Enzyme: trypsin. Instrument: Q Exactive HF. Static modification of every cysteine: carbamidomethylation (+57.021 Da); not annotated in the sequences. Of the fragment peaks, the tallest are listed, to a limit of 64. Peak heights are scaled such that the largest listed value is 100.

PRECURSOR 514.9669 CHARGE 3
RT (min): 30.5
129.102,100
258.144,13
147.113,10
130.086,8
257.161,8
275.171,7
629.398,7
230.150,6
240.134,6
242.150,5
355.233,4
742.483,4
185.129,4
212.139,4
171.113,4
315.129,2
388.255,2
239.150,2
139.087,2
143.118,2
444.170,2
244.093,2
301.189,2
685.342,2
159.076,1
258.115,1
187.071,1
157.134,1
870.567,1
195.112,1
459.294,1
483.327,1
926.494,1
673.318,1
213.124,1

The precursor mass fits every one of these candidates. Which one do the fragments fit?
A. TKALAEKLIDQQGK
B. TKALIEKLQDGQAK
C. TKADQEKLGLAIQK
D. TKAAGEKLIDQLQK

Choice C, TKADQEKLGLAIQK. b and y ions matched: 3 for A, 3 for B, 9 for C and 5 for D.

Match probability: 0.99
Fragment ions:
129.102,y1-H2O
130.086,y1-NH3
147.113,y1
212.139,b2-H2O
213.124,b2-NH3
230.150,b2
242.150,int GLA
257.161,y2-H2O
258.144,y2-NH3
275.171,y2
301.189,b3
315.129,int ADQ
355.233,int LGLA
388.255,y3
444.170,int ADQE
459.294,y4
629.398,y6
673.318,b6
742.483,y7